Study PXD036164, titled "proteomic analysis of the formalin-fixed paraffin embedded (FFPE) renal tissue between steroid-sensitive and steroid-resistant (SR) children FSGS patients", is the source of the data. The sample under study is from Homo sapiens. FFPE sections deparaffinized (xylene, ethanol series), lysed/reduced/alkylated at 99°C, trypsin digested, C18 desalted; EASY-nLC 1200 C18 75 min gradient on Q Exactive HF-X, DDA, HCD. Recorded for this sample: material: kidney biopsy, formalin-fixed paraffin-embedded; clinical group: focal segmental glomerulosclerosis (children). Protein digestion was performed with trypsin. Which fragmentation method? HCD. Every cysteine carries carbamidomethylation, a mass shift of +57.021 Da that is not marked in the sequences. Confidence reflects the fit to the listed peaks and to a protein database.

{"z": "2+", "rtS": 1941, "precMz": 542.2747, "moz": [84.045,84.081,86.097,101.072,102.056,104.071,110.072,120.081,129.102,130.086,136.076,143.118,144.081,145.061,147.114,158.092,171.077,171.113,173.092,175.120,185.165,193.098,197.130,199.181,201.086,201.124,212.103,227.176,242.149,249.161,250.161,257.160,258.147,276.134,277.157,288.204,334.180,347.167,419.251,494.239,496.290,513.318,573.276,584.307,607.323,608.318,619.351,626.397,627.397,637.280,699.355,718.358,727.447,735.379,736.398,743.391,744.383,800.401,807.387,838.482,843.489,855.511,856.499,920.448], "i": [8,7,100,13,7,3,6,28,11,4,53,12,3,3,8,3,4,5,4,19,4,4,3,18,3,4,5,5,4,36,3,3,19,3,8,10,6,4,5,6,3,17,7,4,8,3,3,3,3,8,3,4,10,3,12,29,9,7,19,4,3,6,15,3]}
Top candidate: YLGIEWM[Oxidation]R
Chance of being right: 40%
Other candidates: YLGIEW[Oxidation]MR (prob. 5%); something else (prob. 55%)
Measured neutral mass: 1082.535 Da
Fragment assignments under the best match: 84.045 -> imm. E-H2O, 86.097 -> imm. L/I, 102.056 -> imm. E, 136.076 -> imm. Y, 143.118 -> internal-LG-CO, 158.092 -> y1-NH3, 171.113 -> internal-LG, 175.120 -> y1, 249.161 -> a2, 277.157 -> b2, 334.180 -> b3, 637.280 -> y4, 743.391 -> y6-CH4SO, 744.383 -> b6-H2O, 807.387 -> y6